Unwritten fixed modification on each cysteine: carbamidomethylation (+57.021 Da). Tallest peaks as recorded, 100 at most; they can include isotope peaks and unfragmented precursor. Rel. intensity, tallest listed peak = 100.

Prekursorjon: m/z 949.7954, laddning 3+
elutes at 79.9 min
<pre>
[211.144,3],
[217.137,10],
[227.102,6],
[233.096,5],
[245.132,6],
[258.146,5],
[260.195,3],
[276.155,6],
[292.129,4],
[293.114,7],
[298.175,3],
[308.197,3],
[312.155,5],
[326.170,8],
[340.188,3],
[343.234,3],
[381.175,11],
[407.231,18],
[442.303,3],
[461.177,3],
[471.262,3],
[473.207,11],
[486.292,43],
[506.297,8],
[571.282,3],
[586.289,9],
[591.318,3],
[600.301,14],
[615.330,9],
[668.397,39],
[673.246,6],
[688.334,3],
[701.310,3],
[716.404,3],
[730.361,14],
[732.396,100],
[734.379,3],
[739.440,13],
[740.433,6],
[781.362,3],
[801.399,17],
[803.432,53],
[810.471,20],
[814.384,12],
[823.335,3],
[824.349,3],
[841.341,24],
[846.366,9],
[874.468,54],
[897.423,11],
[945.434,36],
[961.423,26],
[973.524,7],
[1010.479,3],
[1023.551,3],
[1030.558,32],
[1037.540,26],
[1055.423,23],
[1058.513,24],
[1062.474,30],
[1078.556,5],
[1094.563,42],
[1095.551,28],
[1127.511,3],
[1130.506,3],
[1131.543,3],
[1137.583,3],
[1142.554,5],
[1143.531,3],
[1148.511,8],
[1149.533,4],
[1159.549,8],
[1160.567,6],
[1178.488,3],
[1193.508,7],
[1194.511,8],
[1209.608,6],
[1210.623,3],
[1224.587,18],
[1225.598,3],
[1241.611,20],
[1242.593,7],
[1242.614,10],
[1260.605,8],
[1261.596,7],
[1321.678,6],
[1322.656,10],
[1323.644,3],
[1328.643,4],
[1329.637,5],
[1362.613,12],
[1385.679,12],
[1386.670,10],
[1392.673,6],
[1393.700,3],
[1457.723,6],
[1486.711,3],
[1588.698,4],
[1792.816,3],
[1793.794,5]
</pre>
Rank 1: MLDNKDEVLTTMAGSFGYAAPEVM[Oxidation]LK
Est. probability: 0.99
PTMs: oxidation on M24 | Theoretical neutral mass: 2846.3540 Da | Precursor mass error: +3.6 ppm | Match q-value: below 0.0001 | Observed mass: 2846.364 Da | Order not shown by the fragments: M1-L2, D3-E7, M12-A13, P21-E22, L25-K26
Fragment annotation: 217.137 -> a2+ | 227.102 -> internal PE | 233.096 -> internal TM | 245.132 -> b2+ | 260.195 -> y2+ | 292.129 -> internal GSF | 326.170 -> internal PEV | 343.234 -> y3-CH4SO+ | 407.231 -> y3+ | 442.303 -> y4-CH4SO+ | 473.207 -> internal PEVM[Oxidation] | 506.297 -> y4+ | 571.282 -> b10-H2O++ | 586.289 -> internal PEVM[Oxidation]L | 668.397 -> y6-CH4SO+ | 732.396 -> y6+ | 803.432 -> y7+ | 810.471 -> y8-CH4SO+ | 846.366 -> b7+ | 874.468 -> y8+ | 897.423 -> b17-NH3++ | 945.434 -> b8+ | 1030.558 -> y10-CH4SO+ | 1037.540 -> y9+ | 1058.513 -> b9+ | 1094.563 -> y10+ | 1142.554 -> b10-NH3+ | 1159.549 -> b10+ | 1224.587 -> y11-NH3+ | 1225.598 -> y11-NH3+ 13C | 1241.611 -> y11+ | 1242.593 -> b11-H2O+ | 1242.614 -> y11+ 13C | 1260.605 -> b11+ | 1321.678 -> y13-CH4SO+ | 1328.643 -> y12+ | 1329.637 -> y12+ 13C | 1385.679 -> y13+ | 1792.816 -> b17-H2O+ | 1793.794 -> b17-NH3+

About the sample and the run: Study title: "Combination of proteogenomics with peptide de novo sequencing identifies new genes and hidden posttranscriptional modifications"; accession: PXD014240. Sampled organism(s): Sordaria macrospora. Recorded for this sample: strain: R19027 (wild type); genotype: wild type; genome: PRJNA391581; material: mycelium; time: 7 days; medium: BMM liquid medium; method: trypsin digestion, pH 8. enzyme=trypsin.